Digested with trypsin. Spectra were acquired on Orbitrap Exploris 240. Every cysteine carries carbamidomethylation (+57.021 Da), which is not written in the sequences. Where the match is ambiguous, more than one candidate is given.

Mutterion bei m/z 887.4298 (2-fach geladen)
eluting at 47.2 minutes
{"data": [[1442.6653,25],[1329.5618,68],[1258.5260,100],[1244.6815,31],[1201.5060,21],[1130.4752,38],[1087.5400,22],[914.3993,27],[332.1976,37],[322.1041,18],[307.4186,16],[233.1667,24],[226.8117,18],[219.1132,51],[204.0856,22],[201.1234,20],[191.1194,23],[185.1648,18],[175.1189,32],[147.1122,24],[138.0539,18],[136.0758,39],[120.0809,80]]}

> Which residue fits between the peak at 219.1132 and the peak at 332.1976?
The spacing of 113.0844 matches leucine or isoleucine (L/I), whose residue mass is 113.0841.

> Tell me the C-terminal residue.
Arginine, R.

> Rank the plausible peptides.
{"AFIIAGASEAENDFYR": "secure, 99%"}

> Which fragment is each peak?
immonium F	120.08
immonium Y	136.08
y1	175.12
a2	191.12
b2	219.11
b3	332.20
y7	914.40
y9	1130.48
y10	1201.51
y11	1258.53
y12	1329.56
y13	1442.67